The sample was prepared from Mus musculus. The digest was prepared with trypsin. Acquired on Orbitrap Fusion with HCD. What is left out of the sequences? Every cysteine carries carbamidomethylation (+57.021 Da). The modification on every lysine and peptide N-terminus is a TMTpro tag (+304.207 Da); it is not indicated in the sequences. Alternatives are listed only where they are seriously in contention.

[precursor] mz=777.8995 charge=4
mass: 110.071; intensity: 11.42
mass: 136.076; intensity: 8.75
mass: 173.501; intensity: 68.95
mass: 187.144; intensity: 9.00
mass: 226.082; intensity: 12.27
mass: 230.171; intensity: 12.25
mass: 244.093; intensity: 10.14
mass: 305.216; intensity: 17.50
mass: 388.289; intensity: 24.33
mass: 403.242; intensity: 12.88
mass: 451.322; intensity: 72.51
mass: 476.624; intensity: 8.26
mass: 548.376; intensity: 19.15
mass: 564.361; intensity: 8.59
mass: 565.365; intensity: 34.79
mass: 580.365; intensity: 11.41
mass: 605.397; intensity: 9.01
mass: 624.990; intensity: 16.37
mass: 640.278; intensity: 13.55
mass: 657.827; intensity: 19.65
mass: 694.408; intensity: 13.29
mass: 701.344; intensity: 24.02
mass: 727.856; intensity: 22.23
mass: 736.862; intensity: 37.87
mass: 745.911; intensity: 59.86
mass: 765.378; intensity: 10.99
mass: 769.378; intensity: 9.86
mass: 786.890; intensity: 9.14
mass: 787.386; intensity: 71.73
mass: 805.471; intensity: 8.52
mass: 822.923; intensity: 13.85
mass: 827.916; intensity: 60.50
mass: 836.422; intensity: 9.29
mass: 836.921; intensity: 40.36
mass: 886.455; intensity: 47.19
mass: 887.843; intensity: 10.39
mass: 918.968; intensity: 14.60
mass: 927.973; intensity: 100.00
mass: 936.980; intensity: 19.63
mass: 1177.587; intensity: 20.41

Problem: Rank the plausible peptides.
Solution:
#1 QVCQELDHSATVVTIADENENK - secure

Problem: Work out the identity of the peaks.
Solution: imm(H) = 110.071, int. EN-18 = 226.082, int. EN = 244.093, cleaved tag = 305.216, y(1) = 451.322, y(2) = 565.365, b(8)^2 = 657.827, y(3) = 694.408, b(9)^2 = 701.344, b(10)-18^2 = 727.856, b(10)^2 = 736.862, b(11)^2 = 787.386, b(12)-18^2 = 827.916, b(12)^2 = 836.921, b(13)^2 = 886.455, b(14)-18^2 = 927.973, b(14)^2 = 936.980, b(7) = 1177.587

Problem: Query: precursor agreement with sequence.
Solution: Calculated m/z 777.8995 implies an error of 0.0 ppm.